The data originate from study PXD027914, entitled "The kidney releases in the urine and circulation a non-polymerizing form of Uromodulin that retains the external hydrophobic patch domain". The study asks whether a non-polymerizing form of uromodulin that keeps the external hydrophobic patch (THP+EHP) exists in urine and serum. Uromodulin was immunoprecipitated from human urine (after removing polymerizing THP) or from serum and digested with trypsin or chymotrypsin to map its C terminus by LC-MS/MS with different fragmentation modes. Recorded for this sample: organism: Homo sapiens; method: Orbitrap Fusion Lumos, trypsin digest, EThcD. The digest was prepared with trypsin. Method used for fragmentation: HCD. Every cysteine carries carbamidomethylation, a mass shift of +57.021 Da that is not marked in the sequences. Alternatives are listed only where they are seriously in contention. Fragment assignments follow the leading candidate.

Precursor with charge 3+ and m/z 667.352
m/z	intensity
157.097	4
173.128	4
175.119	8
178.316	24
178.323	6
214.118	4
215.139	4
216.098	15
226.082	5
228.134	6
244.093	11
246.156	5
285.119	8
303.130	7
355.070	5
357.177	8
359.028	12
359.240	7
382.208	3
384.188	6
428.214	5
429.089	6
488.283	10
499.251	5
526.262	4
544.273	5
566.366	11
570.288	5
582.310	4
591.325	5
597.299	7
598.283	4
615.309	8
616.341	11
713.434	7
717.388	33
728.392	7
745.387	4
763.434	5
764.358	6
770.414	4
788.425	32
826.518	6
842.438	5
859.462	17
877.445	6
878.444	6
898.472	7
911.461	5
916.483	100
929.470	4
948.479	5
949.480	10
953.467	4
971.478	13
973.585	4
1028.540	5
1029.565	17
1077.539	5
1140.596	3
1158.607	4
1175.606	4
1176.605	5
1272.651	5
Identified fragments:
- 175.12: y1
- 246.16: y2
- 359.24: y3
- 488.28: y4
- 616.34: y5
- 717.39: y6
- 788.43: y7
- 859.46: y8
- 916.48: y9
- 1029.57: y10
- 1158.61: y11
- 1272.65: y12
- 216.10: b2
- 303.13: b3
- 544.27: b6
- 615.31: b7
- 728.39: b8
- 842.44: b9
- 971.48: b10
- 770.41: y7-H2O
- 898.47: y9-H2O
- 1140.60: y11-H2O
- 285.12: b3-H2O
- 384.19: b4-H2O
- 526.26: b6-H2O
- 597.30: b7-H2O
- 598.28: b7-NH3
- 953.47: b10-H2O
- 214.12: int. AAA
- 226.08: int. NE-H2O
- 228.13: int. IN
- 244.09: int. NE
- 357.18: int. INE
- 428.21: int. AINE
Possible identities:
1. TNSVAAAINELGAATQEIAR - secure, 99%
PTMs: none; Calculated monoisotopic mass: 1999.0334 Da; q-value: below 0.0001; Measured neutral mass: 1999.034 Da; Residues whose order the peaks leave open: T1-N2, V4-A6